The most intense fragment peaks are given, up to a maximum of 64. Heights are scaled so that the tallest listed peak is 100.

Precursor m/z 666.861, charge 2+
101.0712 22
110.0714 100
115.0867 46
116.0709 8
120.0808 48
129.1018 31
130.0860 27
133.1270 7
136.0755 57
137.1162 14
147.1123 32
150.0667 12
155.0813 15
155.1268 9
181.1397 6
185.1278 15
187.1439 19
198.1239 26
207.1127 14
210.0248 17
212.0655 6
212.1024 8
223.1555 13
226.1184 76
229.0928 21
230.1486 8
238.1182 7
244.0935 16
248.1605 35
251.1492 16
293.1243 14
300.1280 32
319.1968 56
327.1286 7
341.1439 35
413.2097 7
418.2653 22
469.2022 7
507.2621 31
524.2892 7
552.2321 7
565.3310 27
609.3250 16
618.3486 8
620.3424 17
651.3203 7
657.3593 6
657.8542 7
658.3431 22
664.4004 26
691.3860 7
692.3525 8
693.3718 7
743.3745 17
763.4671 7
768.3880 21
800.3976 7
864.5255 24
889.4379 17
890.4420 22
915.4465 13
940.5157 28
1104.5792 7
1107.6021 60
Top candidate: PQDQTVVFVATK
Estimated probability: 99%
PTMs: none
Molecular formula: C60H97N15O19
Matched intensity: 50%
Backbone bonds with an ion: 10 of 11
Protein: ATP-dependent RNA helicase DDX54 (DDX54, Q8TDD1)
Protein positions: 337-348
Protein's organism: Homo sapiens
Measured neutral mass: 1331.707 Da
Matched peaks: 147.11 [y1] | 248.16 [y2] | 319.20 [y3] | 418.27 [y4] | 565.33 [y5] | 664.40 [y6] | 763.47 [y7] | 864.53 [y8] | 1107.60 [y10] | 226.12 [b2] | 341.14 [b3] | 469.20 [b4] | 768.39 [b7] | 915.45 [b8] | 129.10 [y1-H2O] | 130.09 [y1-NH3] | 230.15 [y2-H2O] | 609.33 [y11-H2O(2+)] | 552.23 [b5-H2O] | 198.12 [a2] | 657.85 [prec-H2O(2+)] | 658.34 [prec-NH3(2+)] | 244.09 [internal-QD] | 101.07 [immonium Q] | 120.08 [immonium F]

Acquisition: Species sampled: Homo sapiens. The study asks how similar mesenchymal stem cells derived from human embryonic stem cells are to bone marrow-derived mesenchymal stem cells, using the parental embryonic stem cells as reference, by RNA-seq and SILAC proteomics. For proteomics, the three cell types were SILAC-labelled (light, medium, heavy) and mixed 1:1:1. Each mix was split into cytosolic, nuclear and chromatin-bound fractions in three replicates, and each was analysed in 12 peptide fractions. Recorded for this sample: material: cultured cells; method: SILAC triplex (light, medium, heavy), Q Exactive HCD DDA; mixed cell types: embryonic stem cells, embryonic stem cell-derived MSC, bone marrow-derived MSC; extract: chromatin-bound protein fraction; fraction: 7. Proteolysis was carried out with trypsin. The technique used to fragment the peptides was HCD.